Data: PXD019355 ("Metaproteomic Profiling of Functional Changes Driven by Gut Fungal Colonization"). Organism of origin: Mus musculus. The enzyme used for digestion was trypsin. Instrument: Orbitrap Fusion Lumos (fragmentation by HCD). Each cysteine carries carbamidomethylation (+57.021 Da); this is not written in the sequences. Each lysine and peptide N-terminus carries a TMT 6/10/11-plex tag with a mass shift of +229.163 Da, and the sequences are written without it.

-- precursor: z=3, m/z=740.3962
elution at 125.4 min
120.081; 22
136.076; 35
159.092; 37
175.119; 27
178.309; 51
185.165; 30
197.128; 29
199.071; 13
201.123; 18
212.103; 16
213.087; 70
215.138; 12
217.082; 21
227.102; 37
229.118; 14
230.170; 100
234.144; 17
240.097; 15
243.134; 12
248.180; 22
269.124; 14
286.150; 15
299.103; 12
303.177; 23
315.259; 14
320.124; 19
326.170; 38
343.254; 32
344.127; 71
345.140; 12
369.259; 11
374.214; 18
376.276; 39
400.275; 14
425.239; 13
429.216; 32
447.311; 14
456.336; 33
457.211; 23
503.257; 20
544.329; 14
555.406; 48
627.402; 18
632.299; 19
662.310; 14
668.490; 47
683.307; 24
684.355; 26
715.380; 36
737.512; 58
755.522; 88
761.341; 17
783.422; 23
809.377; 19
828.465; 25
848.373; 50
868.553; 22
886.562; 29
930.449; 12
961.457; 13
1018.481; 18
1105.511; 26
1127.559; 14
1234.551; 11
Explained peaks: 230.170 -> intact tag, 755.522 -> b5+, 737.512 -> b5-H2O+, 848.373 -> y7+, 555.406 -> b3+, 668.490 -> b4+, 456.336 -> b2+, 343.254 -> b1+, 886.562 -> b6+, 175.119 -> y1+, 1105.511 -> y10+, 303.177 -> y2+, 868.553 -> b6-H2O+, 503.257 -> y4+, 632.299 -> y5+, 1018.481 -> y9+, 374.214 -> y3+, 761.341 -> y6+, 286.150 -> y2-NH3+, 315.259 -> a1+, 961.457 -> y8+, 930.449 -> y17-NH3++, 1234.551 -> y11+
Potential peptides:
- LIVLSMVESGLSEEEAQR (very strong, 99%)
Bond coverage: 17 of 17 | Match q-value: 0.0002 | Precursor neutral mass: 2218.167 Da | Cleavage: one end was not made by the enzyme